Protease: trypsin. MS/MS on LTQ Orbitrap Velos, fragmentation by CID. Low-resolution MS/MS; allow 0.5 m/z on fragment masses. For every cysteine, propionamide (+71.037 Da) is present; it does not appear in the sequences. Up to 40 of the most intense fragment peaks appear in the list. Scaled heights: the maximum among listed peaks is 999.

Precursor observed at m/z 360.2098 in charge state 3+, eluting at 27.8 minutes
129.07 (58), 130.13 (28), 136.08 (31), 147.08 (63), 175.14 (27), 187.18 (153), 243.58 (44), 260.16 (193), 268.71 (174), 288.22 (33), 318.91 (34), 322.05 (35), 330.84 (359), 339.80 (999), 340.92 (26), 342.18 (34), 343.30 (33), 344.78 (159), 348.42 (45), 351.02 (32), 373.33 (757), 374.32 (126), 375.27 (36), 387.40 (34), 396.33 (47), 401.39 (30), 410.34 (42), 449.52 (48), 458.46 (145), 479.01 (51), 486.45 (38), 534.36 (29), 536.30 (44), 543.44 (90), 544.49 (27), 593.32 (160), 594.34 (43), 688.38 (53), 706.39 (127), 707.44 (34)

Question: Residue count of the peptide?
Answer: Length: 9 residues.

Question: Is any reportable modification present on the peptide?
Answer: No reportable modification.

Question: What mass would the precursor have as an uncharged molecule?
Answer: Subtract 1.00728 from the m/z and multiply the result by 3: 1077.608 Da.

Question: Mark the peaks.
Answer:
ion	m/z
y1+	147.08
y2+	260.16
y3+	373.33
y3++	187.18
y4+	486.45
y5+	543.44
y8++	458.46
b4+	536.30
b4++	268.71
b5+	593.32
b6+	706.39
b7++	410.34
b6-H2O+	688.38
b6-H2O++	344.78
y3+ isotope	374.32
y5+ isotope	544.49
b5+ isotope	594.34
b6+ isotope	707.44

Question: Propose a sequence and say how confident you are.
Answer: YKEDGIILK (high, 99%)

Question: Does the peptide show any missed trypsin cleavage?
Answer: 1; cleavage was missed after K2.